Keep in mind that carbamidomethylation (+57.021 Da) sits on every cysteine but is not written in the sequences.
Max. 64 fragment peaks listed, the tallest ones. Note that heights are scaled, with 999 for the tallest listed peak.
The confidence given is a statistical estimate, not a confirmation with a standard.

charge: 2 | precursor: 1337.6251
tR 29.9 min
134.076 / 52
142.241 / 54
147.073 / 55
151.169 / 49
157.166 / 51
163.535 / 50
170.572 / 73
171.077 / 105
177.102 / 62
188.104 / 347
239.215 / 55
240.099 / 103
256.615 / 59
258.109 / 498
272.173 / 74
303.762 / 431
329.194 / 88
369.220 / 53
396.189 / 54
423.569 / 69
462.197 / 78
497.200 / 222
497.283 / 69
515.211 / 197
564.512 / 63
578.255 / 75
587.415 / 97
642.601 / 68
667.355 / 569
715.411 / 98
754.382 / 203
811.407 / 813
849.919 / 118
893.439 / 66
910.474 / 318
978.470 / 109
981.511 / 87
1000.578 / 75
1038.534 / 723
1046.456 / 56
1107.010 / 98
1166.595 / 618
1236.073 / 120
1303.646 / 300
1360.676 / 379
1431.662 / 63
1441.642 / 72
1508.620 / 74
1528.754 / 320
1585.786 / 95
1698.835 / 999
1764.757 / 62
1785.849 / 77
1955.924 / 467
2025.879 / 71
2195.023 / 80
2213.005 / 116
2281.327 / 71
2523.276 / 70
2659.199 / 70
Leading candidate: GFP[+15.9949]GSP[+15.9949]GSP[+15.9949]GSP[+15.9949]GPAGHQGAVGSP[+15.9949]GPAGPR (confidence 70%); something unlisted (confidence 30%)
Measured neutral mass: 2673.236 Da
Assignments:
134.076 / 52 = unknown
142.241 / 54 = unknown
147.073 / 55 = unknown
151.169 / 49 = unknown
157.166 / 51 = unknown
163.535 / 50 = unknown
170.572 / 73 = unknown
171.077 / 105 = internal P[+15.9949]G
177.102 / 62 = a2
188.104 / 347 = unknown
239.215 / 55 = unknown
240.099 / 103 = internal P[+15.9949]GS-18
256.615 / 59 = unknown
258.109 / 498 = internal P[+15.9949]GS
272.173 / 74 = y2
303.762 / 431 = unknown
329.194 / 88 = y3
369.220 / 53 = unknown
396.189 / 54 = internal P[+15.9949]GPAG
423.569 / 69 = unknown
462.197 / 78 = b5
497.200 / 222 = unknown
497.283 / 69 = y5
515.211 / 197 = internal P[+15.9949]GSP[+15.9949]GS
564.512 / 63 = unknown
578.255 / 75 = unknown
587.415 / 97 = unknown
642.601 / 68 = unknown
667.355 / 569 = y7
715.411 / 98 = unknown
754.382 / 203 = y8
811.407 / 813 = y9
849.919 / 118 = y19(2+)
893.439 / 66 = y20(2+)
910.474 / 318 = y10
978.470 / 109 = y22(2+)
981.511 / 87 = y11
1000.578 / 75 = unknown
1038.534 / 723 = y12
1046.456 / 56 = unknown
1107.010 / 98 = y25(2+)
1166.595 / 618 = y13
1236.073 / 120 = unknown
1303.646 / 300 = y14
1360.676 / 379 = y15
1431.662 / 63 = unknown
1441.642 / 72 = unknown
1508.620 / 74 = b17
1528.754 / 320 = y17
1585.786 / 95 = y18
1698.835 / 999 = y19
1764.757 / 62 = b20
1785.849 / 77 = y20
1955.924 / 467 = y22
2025.879 / 71 = unknown
2195.023 / 80 = y25-18
2213.005 / 116 = y25
2281.327 / 71 = unknown
2523.276 / 70 = unknown
2659.199 / 70 = unknown

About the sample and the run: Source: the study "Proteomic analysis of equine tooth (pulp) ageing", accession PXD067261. Sample source (organism): Equus caballus. Label-free proteomics of horse cheek tooth dental pulp to characterise protein changes with ageing and dental disease. Teeth came from mature adult, old healthy and diseased (apical infection) horses, with old healthy teeth as age-matched controls for disease. Conditions of this sample: material: dental pulp of cheek tooth; extract: guanidine hydrochloride extract. Protease used: trypsin. Data were collected on Q Exactive HF.